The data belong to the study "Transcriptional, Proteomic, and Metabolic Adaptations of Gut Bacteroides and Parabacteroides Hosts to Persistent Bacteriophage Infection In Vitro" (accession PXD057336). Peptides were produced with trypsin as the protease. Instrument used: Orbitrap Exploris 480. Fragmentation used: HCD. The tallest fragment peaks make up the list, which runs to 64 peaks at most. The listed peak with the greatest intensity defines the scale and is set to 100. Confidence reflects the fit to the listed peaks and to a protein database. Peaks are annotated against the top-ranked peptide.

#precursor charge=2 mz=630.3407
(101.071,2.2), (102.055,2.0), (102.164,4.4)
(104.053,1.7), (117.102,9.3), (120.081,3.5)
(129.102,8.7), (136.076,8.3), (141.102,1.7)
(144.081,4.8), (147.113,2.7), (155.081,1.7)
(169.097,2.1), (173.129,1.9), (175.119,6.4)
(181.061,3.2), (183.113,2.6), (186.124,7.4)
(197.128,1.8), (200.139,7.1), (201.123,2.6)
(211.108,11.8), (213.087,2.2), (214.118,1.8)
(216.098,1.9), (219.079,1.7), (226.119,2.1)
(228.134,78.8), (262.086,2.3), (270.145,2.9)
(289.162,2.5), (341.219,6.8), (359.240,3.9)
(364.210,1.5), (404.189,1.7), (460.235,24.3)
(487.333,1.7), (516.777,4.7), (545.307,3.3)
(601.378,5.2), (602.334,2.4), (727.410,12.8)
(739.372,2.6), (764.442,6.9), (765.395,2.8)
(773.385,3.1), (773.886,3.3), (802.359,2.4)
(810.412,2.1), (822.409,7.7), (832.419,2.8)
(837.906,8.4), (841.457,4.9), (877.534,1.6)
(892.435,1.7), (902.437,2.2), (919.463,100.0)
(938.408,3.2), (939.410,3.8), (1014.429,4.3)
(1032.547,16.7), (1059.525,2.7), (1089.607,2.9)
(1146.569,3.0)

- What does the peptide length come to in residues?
  Residues: 11.

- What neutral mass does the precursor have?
  1258.667 Da [(m/z − 1.00728) × 2].

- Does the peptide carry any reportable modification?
  None to report.

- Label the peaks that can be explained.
  y1 at 175.119 | y3 at 359.240 | y6 at 765.395 | y7 at 822.409 | y8 at 919.463 | y8²⁺ at 460.235 | y9 at 1032.547 | y9²⁺ at 516.777 | b2 at 228.134 | b3 at 341.219 | y8-NH3 at 902.437 | b2-NH3 at 211.108 | a2 at 200.139 | int PG at 155.081 | imm Q at 101.071 | imm Y at 136.076

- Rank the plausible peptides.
  VQIPGYQDALR
Confidence: near certain
Other candidates: none found
Probably co-isolated: LSSMNPLLDGGR/2 at m/z 630.32, with b2 at 201.123 | y3 at 289.162 | y4 at 404.189 | y7 at 727.410 | y8 at 841.457 | y10 at 1059.525